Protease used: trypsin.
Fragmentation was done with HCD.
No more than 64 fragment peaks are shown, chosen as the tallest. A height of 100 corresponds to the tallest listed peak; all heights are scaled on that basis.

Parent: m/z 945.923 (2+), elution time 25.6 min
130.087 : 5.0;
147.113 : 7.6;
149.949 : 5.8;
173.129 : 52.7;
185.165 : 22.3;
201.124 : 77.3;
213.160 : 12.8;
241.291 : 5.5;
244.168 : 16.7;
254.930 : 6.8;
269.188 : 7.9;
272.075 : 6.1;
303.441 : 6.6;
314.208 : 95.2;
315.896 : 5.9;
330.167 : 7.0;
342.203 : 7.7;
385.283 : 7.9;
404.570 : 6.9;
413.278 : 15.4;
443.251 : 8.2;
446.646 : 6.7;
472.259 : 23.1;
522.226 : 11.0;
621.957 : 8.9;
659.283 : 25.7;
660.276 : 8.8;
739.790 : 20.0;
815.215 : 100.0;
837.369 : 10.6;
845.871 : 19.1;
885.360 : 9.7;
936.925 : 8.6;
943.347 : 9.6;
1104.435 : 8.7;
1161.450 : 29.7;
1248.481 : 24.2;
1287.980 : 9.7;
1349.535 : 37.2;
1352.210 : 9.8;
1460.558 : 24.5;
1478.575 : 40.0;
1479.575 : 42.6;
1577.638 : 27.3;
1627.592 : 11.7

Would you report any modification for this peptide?
No, none.

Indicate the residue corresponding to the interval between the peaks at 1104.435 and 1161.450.
A residue mass of 57.021, that of glycine (G), matches the observed gap of 57.015.

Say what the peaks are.
y1-NH3+ at 130.087, y1+ at 147.113, a2+ at 173.129, internal-LV-CO at 185.165, b2+ at 201.124, internal-LV at 213.160, b3+ at 314.208, internal-VET at 330.167, internal-LVE at 342.203, a4+ at 385.283, b4+ at 413.278, internal-LVET at 443.251, y4+ at 522.226, y5+ at 659.283, y13++ at 739.790, y15++ at 845.871, p-H2O++ at 936.925, y9+ at 1104.435, y10+ at 1161.450, y11+ at 1248.481, y12+ at 1349.535, y13-H2O+ at 1460.558, y13+ at 1478.575, y13+ M+1 at 1479.575, y14+ at 1577.638

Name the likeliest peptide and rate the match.
SILVETSGSNEDHDMEK (confidence 99%)

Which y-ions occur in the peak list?
y1, y4, y5, y9, y10, y11, y12, y13, y14 and y15.